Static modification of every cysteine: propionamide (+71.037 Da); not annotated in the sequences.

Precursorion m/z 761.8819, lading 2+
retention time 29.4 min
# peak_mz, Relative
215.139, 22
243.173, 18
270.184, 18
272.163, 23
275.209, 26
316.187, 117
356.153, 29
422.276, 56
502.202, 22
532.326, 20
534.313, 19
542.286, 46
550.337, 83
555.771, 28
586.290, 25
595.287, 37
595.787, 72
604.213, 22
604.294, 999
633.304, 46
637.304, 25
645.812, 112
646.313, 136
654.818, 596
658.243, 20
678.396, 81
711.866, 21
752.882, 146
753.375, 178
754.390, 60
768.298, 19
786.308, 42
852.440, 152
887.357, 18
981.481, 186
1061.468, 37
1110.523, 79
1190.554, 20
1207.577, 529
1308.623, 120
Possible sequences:
1. TLTPEECQQFKK [0.99]
Elemental formula: C66H107N17O22S
Theoretical neutral mass: 1521.7497 Da
Precursor error: -0.3 ppm
Bond coverage: 9 of 11
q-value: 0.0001
Protein's organism: Homo sapiens
Observed mass: 1521.749 Da
Order not shown by the fragments: T1-L2
Fragment assignments:
- 215.139: b2
- 275.209: y2
- 316.187: b3
- 422.276: y3
- 532.326: y4-H2O
- 542.286: b5
- 550.337: y4
- 555.771: y8²⁺
- 595.287: y9-H2O²⁺
- 595.787: y9-NH3²⁺
- 604.294: y9²⁺
- 645.812: y10-H2O²⁺
- 646.313: y10-NH3²⁺
- 654.818: y10²⁺
- 678.396: y5
- 752.882: parent-H2O²⁺
- 753.375: parent-NH3²⁺
- 786.308: int(PEECQQ)
- 852.440: y6
- 981.481: y7
- 1110.523: y8
- 1190.554: y9-NH3
- 1207.577: y9
- 1308.623: y10

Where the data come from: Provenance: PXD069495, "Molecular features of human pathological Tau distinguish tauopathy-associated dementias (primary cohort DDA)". organism=Homo sapiens. Conditions of this sample: material: cerebral cortex; clinical group: Alzheimer disease; extract: sarkosyl-insoluble fraction. The protease used was trypsin. Recorded on timsTOF Pro.